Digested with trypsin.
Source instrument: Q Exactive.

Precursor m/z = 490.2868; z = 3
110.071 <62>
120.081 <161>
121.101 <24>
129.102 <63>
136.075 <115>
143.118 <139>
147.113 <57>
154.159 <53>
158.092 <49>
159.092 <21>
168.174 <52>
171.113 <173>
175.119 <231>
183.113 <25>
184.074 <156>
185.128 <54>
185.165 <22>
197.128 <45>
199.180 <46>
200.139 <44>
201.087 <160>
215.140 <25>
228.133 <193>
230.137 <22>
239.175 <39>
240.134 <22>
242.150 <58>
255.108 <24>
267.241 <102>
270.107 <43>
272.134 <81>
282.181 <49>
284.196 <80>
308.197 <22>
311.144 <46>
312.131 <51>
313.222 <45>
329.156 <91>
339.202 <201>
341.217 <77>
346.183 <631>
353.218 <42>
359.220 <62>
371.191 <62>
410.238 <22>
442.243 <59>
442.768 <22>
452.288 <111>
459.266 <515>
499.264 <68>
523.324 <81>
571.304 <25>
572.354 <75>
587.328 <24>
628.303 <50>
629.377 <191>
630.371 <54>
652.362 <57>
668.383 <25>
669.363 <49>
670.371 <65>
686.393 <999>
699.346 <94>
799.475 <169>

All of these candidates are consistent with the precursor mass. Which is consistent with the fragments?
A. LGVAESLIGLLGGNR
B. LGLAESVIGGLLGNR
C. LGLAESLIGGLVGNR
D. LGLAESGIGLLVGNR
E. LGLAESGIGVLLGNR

B fits best. The b and y ions that match come to 8 for A, 12 for B, 5 for C, 5 for D and 8 for E.

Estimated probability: 99%
Fragment annotation:
686.393,y7
346.183,y3
459.266,y4
175.119,y1
228.133,int. IGG
629.377,y6
171.113,b2
799.475,y8
201.087,int. AE
143.118,a2
329.156,y3-NH3
272.134,y2-NH3
284.196,b3
341.217,int. IGGL
572.354,y5
670.371,b7
371.191,int. GLAE
442.243,y4-NH3
242.150,int. GLA
652.362,b7-H2O
185.128,int. LA
158.092,y1-NH3
669.363,y7-NH3
571.304,b6
230.137,y4 2+